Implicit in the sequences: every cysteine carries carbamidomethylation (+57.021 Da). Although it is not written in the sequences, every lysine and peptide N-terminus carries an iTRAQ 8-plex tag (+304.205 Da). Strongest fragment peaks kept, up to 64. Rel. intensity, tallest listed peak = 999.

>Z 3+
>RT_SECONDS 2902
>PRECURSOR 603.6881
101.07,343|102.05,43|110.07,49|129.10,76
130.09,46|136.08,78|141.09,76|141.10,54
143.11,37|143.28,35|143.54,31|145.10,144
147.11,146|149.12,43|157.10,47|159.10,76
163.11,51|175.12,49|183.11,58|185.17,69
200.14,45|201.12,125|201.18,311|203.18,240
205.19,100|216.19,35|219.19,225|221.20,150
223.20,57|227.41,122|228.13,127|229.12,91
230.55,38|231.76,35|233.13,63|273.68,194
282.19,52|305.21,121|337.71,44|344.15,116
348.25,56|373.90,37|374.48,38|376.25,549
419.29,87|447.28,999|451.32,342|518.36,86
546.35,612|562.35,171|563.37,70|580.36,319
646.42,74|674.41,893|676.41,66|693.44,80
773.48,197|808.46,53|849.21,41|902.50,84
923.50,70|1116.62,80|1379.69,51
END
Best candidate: AAVQVLDDIEK
ID confidence: 99%
Modifications: only the fixed ones
Formula: C66[13C]14H137N19[15N]2O25
Precursor mass error: -4.4 ppm
Explained intensity: 63%
Cleavages seen: 10 of 10
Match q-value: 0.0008
Stretches of unproven order: none
Peak identities: imm Q at 101.07 | imm E at 102.05 | LD-CO internal at 201.12 | VQ internal at 228.13 | LD internal at 229.12 | cleaved tag at 305.21 | a1 at 348.25 | b1 at 376.25 | a2 at 419.29 | b2 at 447.28 | y1 at 451.32 | a3 at 518.36 | b3 at 546.35 | y2-H2O at 562.35 | y2 at 580.36 | a4 at 646.42 | b4 at 674.41 | y3-NH3 at 676.41 | y3 at 693.44 | b5 at 773.48 | y4 at 808.46 | y5 at 923.50 | b8 at 1116.62

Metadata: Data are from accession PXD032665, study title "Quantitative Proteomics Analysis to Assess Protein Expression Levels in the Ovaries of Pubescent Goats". Sample organism: Capra hircus. Recorded for this sample: strain: Anhui white goat; material: ovary; itraq mix: prepubertal and pubertal ovaries. Digested with trypsin. These spectra were measured on Q Exactive HF.